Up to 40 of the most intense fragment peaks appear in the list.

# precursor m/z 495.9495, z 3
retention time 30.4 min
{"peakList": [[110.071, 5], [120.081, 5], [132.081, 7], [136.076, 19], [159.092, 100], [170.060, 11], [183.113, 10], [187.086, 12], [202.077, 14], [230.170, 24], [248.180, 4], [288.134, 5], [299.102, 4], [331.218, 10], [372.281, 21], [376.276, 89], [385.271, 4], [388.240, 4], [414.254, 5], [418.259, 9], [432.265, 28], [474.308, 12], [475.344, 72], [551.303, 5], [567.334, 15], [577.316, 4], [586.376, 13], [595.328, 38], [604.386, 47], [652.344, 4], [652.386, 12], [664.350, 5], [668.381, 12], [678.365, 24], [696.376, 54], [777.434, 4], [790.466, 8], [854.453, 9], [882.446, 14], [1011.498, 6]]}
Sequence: (tmt)-TTYTWEVK(tmt)
Estimated probability: 0.99
Modifications: a TMT 6/10/11-plex tag on the N-terminus and a TMT 6/10/11-plex tag on K8; Calculated monoisotopic mass: 1484.8281 Da; Error: -0.9 ppm; Explained intensity: 76%
Matched peaks: imm(Y) 136.076 | imm(W) 159.092 | whole tag 230.170 | int. TW 288.134 | b1 331.218 | y1 376.276 | b2-H2O 414.254 | b2 432.265 | y2 475.344 | a3 567.334 | b3-H2O 577.316 | y3-H2O 586.376 | b3 595.328 | y3 604.386 | a4 668.381 | b4-H2O 678.365 | b4 696.376 | y4 790.466 | b6 1011.498

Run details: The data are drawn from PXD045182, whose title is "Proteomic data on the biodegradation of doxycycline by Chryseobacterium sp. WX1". The sample was sourced from Chryseobacterium sp. P567. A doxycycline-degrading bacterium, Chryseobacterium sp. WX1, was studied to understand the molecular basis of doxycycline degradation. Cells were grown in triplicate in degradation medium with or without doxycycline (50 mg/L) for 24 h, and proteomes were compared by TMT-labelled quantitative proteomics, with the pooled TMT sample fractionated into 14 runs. Conditions of this sample: strain: WX1; material: cells; time: 24 h; medium: doxycycline degradation medium. Proteins were proteolysed with trypsin. Spectra were recorded on Orbitrap Exploris 480 using HCD fragmentation.